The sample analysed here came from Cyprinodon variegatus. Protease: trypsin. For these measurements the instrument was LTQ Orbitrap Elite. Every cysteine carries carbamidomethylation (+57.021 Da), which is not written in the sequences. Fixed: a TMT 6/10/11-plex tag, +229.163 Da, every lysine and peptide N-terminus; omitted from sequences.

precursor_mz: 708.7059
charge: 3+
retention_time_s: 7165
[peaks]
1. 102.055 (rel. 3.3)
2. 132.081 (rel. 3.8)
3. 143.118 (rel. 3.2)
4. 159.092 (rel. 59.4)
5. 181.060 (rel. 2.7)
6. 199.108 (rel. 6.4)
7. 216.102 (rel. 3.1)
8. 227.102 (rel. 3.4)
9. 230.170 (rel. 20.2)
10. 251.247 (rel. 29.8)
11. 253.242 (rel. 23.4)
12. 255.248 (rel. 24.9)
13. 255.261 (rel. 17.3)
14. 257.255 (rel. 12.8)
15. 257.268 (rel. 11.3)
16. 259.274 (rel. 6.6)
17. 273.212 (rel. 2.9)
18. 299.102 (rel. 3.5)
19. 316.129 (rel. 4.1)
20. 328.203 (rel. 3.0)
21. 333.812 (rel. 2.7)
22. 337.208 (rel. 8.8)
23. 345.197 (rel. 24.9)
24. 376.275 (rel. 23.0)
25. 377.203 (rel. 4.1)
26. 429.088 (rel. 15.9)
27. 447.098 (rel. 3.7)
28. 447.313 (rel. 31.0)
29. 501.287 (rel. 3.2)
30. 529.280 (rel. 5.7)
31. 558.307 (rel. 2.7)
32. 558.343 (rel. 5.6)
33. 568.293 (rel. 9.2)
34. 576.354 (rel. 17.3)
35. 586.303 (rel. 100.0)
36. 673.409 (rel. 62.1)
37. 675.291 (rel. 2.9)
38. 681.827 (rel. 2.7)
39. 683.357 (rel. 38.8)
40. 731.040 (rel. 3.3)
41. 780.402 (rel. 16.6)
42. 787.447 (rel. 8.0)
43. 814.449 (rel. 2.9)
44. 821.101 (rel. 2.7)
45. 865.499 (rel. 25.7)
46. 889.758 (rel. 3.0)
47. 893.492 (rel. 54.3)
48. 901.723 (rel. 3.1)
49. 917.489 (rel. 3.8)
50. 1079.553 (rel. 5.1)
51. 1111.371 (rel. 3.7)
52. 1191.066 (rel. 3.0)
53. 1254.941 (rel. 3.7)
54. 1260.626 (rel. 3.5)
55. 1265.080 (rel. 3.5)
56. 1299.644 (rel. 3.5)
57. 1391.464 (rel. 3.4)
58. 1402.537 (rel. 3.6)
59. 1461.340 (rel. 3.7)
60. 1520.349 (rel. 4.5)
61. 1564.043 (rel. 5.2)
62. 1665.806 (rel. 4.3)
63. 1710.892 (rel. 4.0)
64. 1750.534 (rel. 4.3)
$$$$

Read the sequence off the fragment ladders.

The precursor, m/z 708.7059 with charge state 3+, has neutral mass 2123.096 Da.

Stepping through the y ions from the C-terminus, beginning from water plus a proton (19.018):
y1 376.275: +357.257 = K(+229.16)
y2 447.313: +71.038 = A
y3 576.354: +129.041 = E
y4 673.409: +97.055 = P
y5 787.447: +114.038 = N
Last y ion to whole peptide (MH+): 1336.66 = an unread stretch

With a proton (1.007) as the starting point, the b ladder from the N-terminus reads:
b1 345.197: +344.190 = D with the terminal +229.16
b3 529.280: +184.083 = maybe P + S; order not shown
b4 586.303: +57.023 = G
b5 683.357: +97.054 = P
b6 780.402: +97.045 = P
b7 893.492: +113.090 = L/I

Given the precursor mass, the b ion at 893.492 and the y ion at 787.447 break bonds that are 444.17 apart: an unread stretch

So far the sequence reads D(184.083 Da)GPPL(444.17 Da)NPEAK, with masses in place of the unread parts. L = Leu or Ile.

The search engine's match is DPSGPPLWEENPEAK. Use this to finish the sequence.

The gap of 184.083 is PS, calculated 184.085.
The gap of 444.17 is WEE, calculated 444.164.
Whole peptide: calculated 2123.094 Da, measured 2123.096.

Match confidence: confident
Assigned peaks: 376.275 (y1), 447.313 (y2), 576.354 (y3), 673.409 (y4), 337.208 (y4++), 787.447 (y5), 345.197 (b1), 529.280 (b3), 586.303 (b4), 683.357 (b5), 780.402 (b6), 893.492 (b7), 558.343 (y3-H2O), 328.203 (y4-H2O++), 568.293 (b4-H2O), 501.287 (a3), 558.307 (a4), 865.499 (a7), 199.108 (internal PE-CO), 227.102 (internal PE), 316.129 (internal WE), 102.055 (E immonium), 159.092 (W immonium), 230.170 (whole tag)